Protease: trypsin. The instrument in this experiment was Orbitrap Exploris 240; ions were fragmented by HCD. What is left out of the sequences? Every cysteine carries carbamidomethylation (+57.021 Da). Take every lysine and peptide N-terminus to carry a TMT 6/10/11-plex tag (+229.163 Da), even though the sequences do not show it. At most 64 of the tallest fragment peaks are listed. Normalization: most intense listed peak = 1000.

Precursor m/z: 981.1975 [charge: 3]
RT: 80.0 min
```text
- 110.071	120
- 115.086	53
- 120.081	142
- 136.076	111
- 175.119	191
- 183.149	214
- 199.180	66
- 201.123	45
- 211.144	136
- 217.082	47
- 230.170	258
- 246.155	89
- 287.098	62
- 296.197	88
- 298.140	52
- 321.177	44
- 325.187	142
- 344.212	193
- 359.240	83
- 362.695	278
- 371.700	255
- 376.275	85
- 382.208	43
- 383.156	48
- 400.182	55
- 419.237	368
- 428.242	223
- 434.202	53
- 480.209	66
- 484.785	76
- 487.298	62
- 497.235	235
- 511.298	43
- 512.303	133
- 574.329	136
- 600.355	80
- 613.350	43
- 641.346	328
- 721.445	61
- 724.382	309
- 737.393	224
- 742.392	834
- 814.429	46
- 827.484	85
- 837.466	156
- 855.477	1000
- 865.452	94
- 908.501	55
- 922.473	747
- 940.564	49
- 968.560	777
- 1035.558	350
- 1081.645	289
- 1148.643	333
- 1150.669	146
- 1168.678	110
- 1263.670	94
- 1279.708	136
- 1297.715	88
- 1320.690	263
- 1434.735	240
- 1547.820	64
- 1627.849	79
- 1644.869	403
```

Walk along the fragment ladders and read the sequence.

Neutral mass 2940.571 Da (precursor m/z 981.1975, 3+).

In the y series, reading runs from the C-terminus and begins at water plus a proton (19.018):
y1 175.119: +156.101 = R
y2 246.155: +71.036 = A
y3 359.240: +113.085 = L/I
y4 487.298: +128.058 = Q
y5 574.329: +87.031 = S
y6 737.393: +163.064 = Y
y7 865.452: +128.059 = Q
y8 922.473: +57.021 = G
y9 1035.558: +113.085 = L/I
y10 1148.643: +113.085 = L/I
y11 1263.670: +115.027 = D
y12 1320.690: +57.020 = G
y13 1434.735: +114.045 = N
y14 1547.820: +113.085 = L/I
y15 1644.869: +97.049 = P
Step from the last y ion to MH+: 1296.71 = a gap, not read here

From a start of one proton (1.007), the b ions read from the N-terminal end:
b1 344.212: +343.205 = N with the terminal +229.16
b3 512.303: +168.091 = tentatively A + P, order unknown
b4 641.346: +129.043 = E
b5 742.392: +101.046 = T
b6 855.477: +113.085 = L/I
b7 968.560: +113.083 = L/I
b8 1081.645: +113.085 = L/I
b9 1168.678: +87.033 = S
b10 1297.715: +129.037 = E

Reading, N- to C-terminus: N<168.091>ETLLLSEPLNGDLLGQYSQLAR (unresolved stretches are given as masses). I and L are not distinguished.

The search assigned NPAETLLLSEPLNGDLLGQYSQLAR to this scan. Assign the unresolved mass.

168.091 = PA (calculated 168.090)
Calculated mass 2940.576 Da; observed 2940.571 Da.

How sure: 99%
Peak assignments: 136.076 is immonium Y | 175.119 is y1+ | 183.149 is internal PL-CO | 201.123 is internal LS | 211.144 is internal PL | 217.082 is internal SE | 230.170 is tag ion | 246.155 is y2+ | 287.098 is internal NGD | 298.140 is internal PAE | 325.187 is internal PLN | 344.212 is b1+ | 359.240 is y3+ | 382.208 is internal PLNG | 400.182 is internal LNGD | 487.298 is y4+ | 497.235 is internal PLNGD | 512.303 is b3+ | 574.329 is y5+ | 613.350 is a4+ | 641.346 is b4+ | 724.382 is b5-H2O+ | 737.393 is y6+ | 742.392 is b5+ | 814.429 is y15-NH3++ | 827.484 is a6+ | 837.466 is b6-H2O+ | 855.477 is b6+ | 865.452 is y7+ | 922.473 is y8+ | 940.564 is a7+ | 968.560 is b7+ | 1035.558 is y9+ | 1081.645 is b8+ | 1148.643 is y10+ | 1150.669 is b9-H2O+ | 1168.678 is b9+ | 1263.670 is y11+ | 1279.708 is b10-H2O+ | 1297.715 is b10+ | 1320.690 is y12+ | 1434.735 is y13+ | 1547.820 is y14+ | 1627.849 is y15-NH3+ | 1644.869 is y15+